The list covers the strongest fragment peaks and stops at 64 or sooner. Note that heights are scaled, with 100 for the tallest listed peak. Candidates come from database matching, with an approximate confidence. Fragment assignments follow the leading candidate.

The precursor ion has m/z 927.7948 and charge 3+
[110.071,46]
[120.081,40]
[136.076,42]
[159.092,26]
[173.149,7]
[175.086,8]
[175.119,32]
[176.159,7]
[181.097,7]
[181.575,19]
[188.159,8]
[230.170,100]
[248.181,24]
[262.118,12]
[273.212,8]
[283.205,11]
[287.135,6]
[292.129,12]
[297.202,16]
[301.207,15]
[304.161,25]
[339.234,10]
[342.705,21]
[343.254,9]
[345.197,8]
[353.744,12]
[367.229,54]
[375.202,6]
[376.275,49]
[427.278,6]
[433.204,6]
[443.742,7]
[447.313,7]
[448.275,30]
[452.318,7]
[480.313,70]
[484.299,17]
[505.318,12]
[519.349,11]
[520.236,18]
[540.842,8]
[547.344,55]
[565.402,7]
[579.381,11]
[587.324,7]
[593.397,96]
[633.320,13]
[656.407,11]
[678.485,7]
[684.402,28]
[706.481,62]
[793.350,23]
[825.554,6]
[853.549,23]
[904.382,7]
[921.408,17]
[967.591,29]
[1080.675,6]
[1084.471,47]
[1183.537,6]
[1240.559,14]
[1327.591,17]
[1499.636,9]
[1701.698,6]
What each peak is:
ion	m/z
immonium H	110.071
immonium F	120.081
immonium Y	136.076
y1	175.119
intact tag	230.170
FN internal	262.118
y2-NH3	287.135
YQ internal	292.129
b3++	297.202
y2	304.161
a1	339.234
b4++	353.744
b1	367.229
IFN internal	375.202
b5++	427.278
y3	433.204
a2	452.318
b2	480.313
b6++	484.299
y4	520.236
b7++	540.842
a3	565.402
b3	593.397
y5	633.320
a4	678.485
b4	706.481
y6	793.350
a5	825.554
b5	853.549
y7-NH3	904.382
y7	921.408
b6	967.591
b7	1080.675
y8	1084.471
y9	1183.537
y10	1240.559
y11	1327.591
y13	1499.636
y15	1701.698
Ranked matches:
#1 (+229.16)-HLLIFNLSDGDSGVYQC(+57.02)LSEER | 99%
PTMs: a TMT 6/10/11-plex tag on the N-terminus and carbamidomethylation on C17 | Theoretical neutral mass: 2780.3642 Da | Bonds covered: 19 of 21 | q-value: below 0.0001 | Observed mass: 2780.363 Da

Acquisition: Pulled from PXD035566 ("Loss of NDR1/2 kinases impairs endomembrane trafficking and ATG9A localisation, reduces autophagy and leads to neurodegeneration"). Organism(s): Mus musculus. Sample details: strain: C57BL/6J background; material: hippocampus; time: postnatal day 20; extract: total proteome (phospho-enrichment flow-through), high-pH reversed-phase fraction; tmt mix: 5 control and 5 Ndr1/2 double knockout hippocampi; fraction: high-pH fraction 4. Cleaved with trypsin. The instrument was Orbitrap Eclipse, and the fragmentation method was HCD.